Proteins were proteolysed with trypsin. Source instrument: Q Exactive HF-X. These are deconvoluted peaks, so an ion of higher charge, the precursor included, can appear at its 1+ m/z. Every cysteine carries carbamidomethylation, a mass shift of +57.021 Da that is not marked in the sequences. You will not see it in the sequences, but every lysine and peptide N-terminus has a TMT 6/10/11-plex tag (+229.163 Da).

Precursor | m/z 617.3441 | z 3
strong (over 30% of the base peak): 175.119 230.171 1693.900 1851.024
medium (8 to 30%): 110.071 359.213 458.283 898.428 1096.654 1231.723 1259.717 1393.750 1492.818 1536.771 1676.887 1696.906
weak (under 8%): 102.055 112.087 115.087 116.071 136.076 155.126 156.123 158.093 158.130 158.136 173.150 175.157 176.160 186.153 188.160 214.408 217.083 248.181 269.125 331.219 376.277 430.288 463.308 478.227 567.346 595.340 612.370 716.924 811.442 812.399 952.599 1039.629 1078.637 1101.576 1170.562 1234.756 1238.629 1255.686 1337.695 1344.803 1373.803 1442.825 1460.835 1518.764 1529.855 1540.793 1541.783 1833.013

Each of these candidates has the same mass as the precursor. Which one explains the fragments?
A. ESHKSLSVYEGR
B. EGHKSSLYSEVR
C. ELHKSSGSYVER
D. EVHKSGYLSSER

Best fit: D
Ion matches (b and y): 2 for A, 2 for B, 2 for C and 11 for D.

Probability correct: 0.99
Fragment annotation: E immonium at 102.055 | H immonium at 110.071 | R-NH3 immonium at 112.087 | Y immonium at 136.076 | y1-NH3 at 158.093 | y1 at 175.119 | cleaved tag at 230.171 | a1 at 331.219 | b1 at 359.213 | a2 at 430.288 | b2 at 458.283 | y4 at 478.227 | a3 at 567.346 | b3 at 595.340 | y8 at 898.428 | b4 at 952.599 | b5 at 1039.629 | b6-H2O at 1078.637 | b6 at 1096.654 | a7 at 1231.723 | y9 at 1255.686 | b7 at 1259.717